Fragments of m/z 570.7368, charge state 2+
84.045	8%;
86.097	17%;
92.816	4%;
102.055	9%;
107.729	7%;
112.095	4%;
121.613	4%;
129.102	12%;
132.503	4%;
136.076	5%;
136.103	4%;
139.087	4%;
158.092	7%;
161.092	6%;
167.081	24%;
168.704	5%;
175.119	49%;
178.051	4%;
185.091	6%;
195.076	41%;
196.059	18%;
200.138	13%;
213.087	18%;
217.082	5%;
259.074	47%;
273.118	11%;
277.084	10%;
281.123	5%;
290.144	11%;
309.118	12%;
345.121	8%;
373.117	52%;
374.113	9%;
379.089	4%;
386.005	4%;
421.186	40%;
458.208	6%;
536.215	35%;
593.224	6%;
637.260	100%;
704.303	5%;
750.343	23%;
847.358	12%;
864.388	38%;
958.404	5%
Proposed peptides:
* EM(+15.99)NLTDMDR (confident, 99%)
Mods: oxidation on M2
Monoisotopic mass: 1139.4587 Da
Precursor error: +0.3 ppm
Explained intensity: 68%
Cleavages seen: 7 of 8
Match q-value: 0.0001
Protein: Nephrocystin 3-like N-terminal domain-containing protein (ASPBRDRAFT_162737, A0A1L9U5M6)
Position in protein: 1017-1025
Taxon: Aspergillus brasiliensis
Precursor neutral mass: 1139.459 Da
Order not shown by the fragments: E1-M2
Peaks accounted for:
m/z 84.045: Imm-E-H2O
m/z 86.097: Imm-L/I
m/z 102.055: a1
m/z 158.092: y1-NH3
m/z 175.119: y1
m/z 213.087: b2-CH4SO
m/z 217.082: int. TD
m/z 259.074: b2-H2O
m/z 273.118: y2-NH3
m/z 277.084: b2
m/z 290.144: y2
m/z 373.117: b3-H2O
m/z 421.186: y3
m/z 536.215: y4
m/z 637.260: y5
m/z 750.343: y6
m/z 847.358: y7-NH3
m/z 864.388: y7

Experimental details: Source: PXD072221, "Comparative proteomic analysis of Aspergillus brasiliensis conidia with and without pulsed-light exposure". The sample is from Aspergillus brasiliensis CBS 101740. Cleaved with trypsin. Measured on Q Exactive HF.